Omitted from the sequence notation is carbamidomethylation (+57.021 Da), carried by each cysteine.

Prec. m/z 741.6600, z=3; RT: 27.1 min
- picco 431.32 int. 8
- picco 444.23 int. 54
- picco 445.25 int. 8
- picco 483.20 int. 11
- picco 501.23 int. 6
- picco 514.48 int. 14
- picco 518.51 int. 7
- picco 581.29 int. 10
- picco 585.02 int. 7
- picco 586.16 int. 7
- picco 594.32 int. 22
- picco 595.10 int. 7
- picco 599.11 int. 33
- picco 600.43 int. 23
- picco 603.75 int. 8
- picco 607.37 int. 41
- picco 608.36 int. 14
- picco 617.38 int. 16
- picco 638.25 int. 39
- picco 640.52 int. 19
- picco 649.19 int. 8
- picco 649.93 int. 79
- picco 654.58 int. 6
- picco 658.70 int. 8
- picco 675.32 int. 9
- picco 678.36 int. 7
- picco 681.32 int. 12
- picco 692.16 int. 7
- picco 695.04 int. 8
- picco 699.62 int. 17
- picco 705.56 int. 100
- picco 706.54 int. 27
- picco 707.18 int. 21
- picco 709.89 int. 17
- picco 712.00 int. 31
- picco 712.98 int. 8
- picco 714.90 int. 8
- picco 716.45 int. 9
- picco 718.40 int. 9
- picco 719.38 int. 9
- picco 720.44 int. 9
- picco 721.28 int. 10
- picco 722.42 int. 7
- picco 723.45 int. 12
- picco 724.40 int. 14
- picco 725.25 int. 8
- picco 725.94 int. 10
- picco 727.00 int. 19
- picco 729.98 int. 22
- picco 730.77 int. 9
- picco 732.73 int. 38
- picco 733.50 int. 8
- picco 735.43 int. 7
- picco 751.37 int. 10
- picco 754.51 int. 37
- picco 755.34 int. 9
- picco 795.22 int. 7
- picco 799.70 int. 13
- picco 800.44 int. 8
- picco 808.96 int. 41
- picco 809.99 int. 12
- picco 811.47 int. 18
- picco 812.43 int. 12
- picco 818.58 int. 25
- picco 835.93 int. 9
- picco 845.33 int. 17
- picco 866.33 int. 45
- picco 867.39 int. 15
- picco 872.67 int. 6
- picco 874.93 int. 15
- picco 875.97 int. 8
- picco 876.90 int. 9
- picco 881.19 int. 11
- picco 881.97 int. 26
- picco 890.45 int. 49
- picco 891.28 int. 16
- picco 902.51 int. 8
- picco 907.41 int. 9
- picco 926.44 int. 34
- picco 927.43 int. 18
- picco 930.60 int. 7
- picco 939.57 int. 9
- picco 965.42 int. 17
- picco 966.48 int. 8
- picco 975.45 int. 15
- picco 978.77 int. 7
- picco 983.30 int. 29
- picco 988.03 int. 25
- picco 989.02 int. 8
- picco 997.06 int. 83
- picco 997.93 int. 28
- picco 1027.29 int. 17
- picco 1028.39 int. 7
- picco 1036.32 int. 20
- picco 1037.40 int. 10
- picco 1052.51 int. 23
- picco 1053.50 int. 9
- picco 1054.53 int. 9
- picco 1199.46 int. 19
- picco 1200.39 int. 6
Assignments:
| m/z | ion |
|---|---|
| 444.23 | y4+ |
| 445.25 | y4+ M+1 |
| 514.48 | y9++ |
| 594.32 | y10++ |
| 599.11 | b9++ |
| 607.37 | y5+ |
| 608.36 | y5+ M+1 |
| 649.19 | b10++ |
| 735.43 | b12++ |
| 754.51 | y6+ |
| 755.34 | y6+ M+1 |
| 808.96 | b13++ |
| 811.47 | y7+ |
| 818.58 | y13++ |
| 874.93 | y14++ |
| 890.45 | b14++ |
| 907.41 | b7+ |
| 926.44 | y8+ |
| 927.43 | y8+ M+1 |
| 997.06 | y16++ |
Call: TEDEIRYECTN[Deamidated]GFYPATR
Reliability: 0.90
Mods: deamidation on N11 | Cleavages seen: 11 of 17 | Residues whose order the peaks leave open: T1-E2, D3-E4, R6-Y7, P15-R18

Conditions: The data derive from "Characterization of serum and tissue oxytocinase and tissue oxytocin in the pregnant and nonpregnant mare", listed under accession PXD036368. The biological source of the sample is Equus caballus. The peptides result from digestion with trypsin. Tandem mass spectra were obtained on Orbitrap Fusion. Low-resolution MS/MS; allow 0.5 m/z on fragment masses.